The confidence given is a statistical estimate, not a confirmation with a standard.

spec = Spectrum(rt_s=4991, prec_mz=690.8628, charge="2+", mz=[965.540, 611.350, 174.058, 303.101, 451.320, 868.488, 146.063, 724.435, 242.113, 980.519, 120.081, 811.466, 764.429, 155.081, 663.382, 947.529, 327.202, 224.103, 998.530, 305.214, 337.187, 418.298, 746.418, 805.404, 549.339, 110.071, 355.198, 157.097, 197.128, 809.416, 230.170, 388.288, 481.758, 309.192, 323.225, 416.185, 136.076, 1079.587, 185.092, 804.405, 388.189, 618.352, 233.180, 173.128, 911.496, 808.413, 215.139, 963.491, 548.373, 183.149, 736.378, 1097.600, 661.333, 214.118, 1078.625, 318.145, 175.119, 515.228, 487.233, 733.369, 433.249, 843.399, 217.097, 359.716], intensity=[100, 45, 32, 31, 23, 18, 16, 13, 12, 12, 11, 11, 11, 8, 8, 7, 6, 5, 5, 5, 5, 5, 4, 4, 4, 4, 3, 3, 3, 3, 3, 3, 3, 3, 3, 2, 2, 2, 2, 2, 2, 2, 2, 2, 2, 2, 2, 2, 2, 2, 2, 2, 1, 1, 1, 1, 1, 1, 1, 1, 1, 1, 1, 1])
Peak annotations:
mz,ion
965.540,y6
611.350,y2
174.058,b1
303.101,b2
451.320,y1
868.488,y5
146.063,a1
724.435,y3
242.113,int PGS
811.466,y4
155.081,int PG
947.529,y6-H2O
224.103,int PGS-H2O
305.214,tag ion
355.198,int IPGS
416.185,b3
388.189,a3
1078.625,y7
515.228,int PGSLC(cam)
Best match: (ac)-MEIPGSLC(cam)K(tmtpro)
Confidence in the match: firm
Elemental formula: C53[13C]7H102N12[15N]2O18S2
Intensity explained: 70%
Cleavages seen: 8 of 8
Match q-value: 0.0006
Measured neutral mass: 1379.711 Da

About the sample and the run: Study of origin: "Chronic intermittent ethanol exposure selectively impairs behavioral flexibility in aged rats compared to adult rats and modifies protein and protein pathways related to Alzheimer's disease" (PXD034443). Sample source (organism): Rattus norvegicus. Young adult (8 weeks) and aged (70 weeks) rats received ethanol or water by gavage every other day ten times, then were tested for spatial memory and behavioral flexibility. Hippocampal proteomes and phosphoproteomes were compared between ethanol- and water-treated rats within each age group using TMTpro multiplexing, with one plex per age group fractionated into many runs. Sample details: material: hippocampus; time: aged (70 weeks old at start); tmt mix: ethanol gavage and water gavage rats; fraction: 23. The peptides come from proteins digested with trypsin. Data acquired on Q Exactive HF.